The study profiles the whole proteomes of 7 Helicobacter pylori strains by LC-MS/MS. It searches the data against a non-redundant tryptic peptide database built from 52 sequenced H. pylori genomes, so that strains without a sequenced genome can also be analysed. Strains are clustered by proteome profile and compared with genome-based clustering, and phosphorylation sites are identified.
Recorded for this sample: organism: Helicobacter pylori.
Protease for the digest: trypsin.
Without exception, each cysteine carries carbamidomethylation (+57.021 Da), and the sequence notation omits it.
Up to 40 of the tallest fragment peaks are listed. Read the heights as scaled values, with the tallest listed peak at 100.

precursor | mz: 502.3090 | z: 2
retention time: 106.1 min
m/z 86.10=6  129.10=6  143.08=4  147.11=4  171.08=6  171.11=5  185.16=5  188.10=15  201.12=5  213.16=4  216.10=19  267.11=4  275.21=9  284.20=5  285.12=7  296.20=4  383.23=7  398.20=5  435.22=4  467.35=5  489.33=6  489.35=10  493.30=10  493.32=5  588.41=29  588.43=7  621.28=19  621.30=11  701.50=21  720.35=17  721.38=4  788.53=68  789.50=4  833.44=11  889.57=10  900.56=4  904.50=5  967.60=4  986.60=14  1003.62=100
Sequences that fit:
1. NTSIVTIKK: very strong
Modifications: none
Neutral mass: 1002.603 Da
Ion assignments: 129.10 y1-H2O; 147.11 y1; 185.16 int(IV-CO); 188.10 a2; 201.12 int(SI); 213.16 int(IV); 216.10 b2; 275.21 y2; 285.12 b3-H2O; 398.20 b4-H2O; 489.35 y4; 493.30 precursor-H2O++; 588.41 y5; 701.50 y6; 788.53 y7; 889.57 y8; 1003.62 precursor